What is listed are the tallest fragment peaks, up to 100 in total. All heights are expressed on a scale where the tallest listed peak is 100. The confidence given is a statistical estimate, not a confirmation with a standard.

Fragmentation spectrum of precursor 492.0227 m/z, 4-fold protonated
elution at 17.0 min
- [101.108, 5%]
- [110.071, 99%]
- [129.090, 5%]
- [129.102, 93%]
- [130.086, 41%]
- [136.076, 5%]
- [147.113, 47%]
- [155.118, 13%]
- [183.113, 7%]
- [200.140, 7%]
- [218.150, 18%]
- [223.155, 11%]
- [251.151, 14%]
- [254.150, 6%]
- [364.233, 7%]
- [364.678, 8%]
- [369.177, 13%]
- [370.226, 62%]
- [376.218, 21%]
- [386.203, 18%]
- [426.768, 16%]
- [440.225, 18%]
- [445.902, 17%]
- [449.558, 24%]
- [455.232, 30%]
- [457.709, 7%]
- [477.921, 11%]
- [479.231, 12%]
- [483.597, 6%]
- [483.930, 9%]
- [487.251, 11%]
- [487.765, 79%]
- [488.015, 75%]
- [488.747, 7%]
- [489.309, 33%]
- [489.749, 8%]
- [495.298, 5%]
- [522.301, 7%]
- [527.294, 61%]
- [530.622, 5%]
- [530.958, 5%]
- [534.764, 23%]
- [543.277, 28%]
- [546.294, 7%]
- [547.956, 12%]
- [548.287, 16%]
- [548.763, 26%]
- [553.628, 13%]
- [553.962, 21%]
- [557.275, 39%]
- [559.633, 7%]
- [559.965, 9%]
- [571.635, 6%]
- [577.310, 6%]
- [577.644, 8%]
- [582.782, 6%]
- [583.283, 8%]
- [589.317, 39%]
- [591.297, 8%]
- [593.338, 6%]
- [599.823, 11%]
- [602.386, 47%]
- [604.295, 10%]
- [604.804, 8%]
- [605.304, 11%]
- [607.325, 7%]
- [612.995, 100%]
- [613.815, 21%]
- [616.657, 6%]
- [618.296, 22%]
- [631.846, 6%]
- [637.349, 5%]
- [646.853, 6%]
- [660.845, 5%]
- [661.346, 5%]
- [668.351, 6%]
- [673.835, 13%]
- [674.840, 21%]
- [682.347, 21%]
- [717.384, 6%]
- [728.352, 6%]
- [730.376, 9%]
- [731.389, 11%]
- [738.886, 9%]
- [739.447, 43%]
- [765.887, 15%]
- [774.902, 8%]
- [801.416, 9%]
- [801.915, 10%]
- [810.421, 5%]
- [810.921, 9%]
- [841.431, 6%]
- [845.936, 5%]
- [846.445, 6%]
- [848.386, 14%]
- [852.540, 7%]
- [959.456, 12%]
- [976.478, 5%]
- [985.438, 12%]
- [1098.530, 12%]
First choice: KAADGRDVYHIHIISAAK 99%
PTMs: none
Elemental formula: C87H141N27O25
Calculated mass: 1964.0592 Da
Error: +1.3 ppm
Explained intensity: 66%
Bond coverage: 12 of 17
Neutral mass: 1964.062 Da
Peak assignments:
m/z 101.108: a1
m/z 110.071: imm(H)
m/z 129.102: y1-H2O
m/z 130.086: y1-NH3
m/z 136.076: imm(Y)
m/z 147.113: y1
m/z 183.113: b2-NH3
m/z 200.140: b2
m/z 218.150: y2
m/z 223.155: internal HI-CO
m/z 251.151: internal HI
m/z 254.150: b3-NH3
m/z 364.233: internal IHI
m/z 369.177: b4-NH3
m/z 370.226: y7++
m/z 376.218: y4
m/z 386.203: b4
m/z 426.768: y8++
m/z 455.232: b12+++
m/z 487.765: p-NH3++++
m/z 488.015: p-NH3++++ iso1
m/z 488.747: b9++
m/z 495.298: y9++
m/z 527.294: y14+++
m/z 530.622: b14+++
m/z 530.958: b14+++ iso1
m/z 548.763: b10-NH3++
m/z 557.275: b10++
m/z 559.633: b15+++
m/z 559.965: b15+++ iso1
m/z 589.317: y16+++
m/z 602.386: y6
m/z 605.304: b11-NH3++
m/z 612.995: y17+++
m/z 613.815: b11++
m/z 673.835: b12-NH3++
m/z 682.347: b12++
m/z 730.376: b13-NH3++
m/z 738.886: b13++
m/z 739.447: y7
m/z 959.456: b9-NH3
m/z 976.478: b9

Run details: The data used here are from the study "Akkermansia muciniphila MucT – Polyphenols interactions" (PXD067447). This sample is of Akkermansia muciniphila ATCC BAA-835 origin. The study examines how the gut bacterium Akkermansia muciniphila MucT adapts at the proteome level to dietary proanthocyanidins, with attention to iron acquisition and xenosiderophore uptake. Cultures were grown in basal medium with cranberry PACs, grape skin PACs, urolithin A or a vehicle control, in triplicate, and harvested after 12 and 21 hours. Conditions of this sample: strain: MucT (ATCC BAA-835); material: cells; medium: basal medium; treatment: vehicle control; time: 21 h. For digestion, trypsin was used. Acquisition: HCD on Orbitrap Exploris 480.